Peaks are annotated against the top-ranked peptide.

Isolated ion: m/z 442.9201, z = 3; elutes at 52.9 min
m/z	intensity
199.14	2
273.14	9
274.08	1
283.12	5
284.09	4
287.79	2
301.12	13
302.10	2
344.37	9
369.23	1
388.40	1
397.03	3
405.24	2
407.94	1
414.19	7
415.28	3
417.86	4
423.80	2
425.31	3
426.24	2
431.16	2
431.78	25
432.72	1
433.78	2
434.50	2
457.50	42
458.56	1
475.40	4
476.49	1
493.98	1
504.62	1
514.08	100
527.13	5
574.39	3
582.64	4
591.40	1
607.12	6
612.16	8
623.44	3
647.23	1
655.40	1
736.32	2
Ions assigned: 475.40: y4 | 574.39: y5 +V | 287.79: y5++ | 344.37: y6++ +L | 457.50: y8++ +PE | 514.08: y9++ +I | 607.12: y10++ +W | 301.12: b2 +NW | 414.19: b3 +I | 283.12: b2-H2O | 417.86: b7-H2O++ | 273.14: a2 or y7+++ | 476.49: y4 M+1
Candidate: NWIPELVEKAK
P(correct): 99%
Error: +3.1 ppm
Share of listed intensity explained: 70%
Bond coverage: 6 of 10
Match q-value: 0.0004
Order taken from the database: P4-E5, E8-K11

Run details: This one is from Magallana gigas. The sample: material: gill mitochondria. Protease used: trypsin. Frag. method: CID. Fragment tolerance: 0.5 m/z.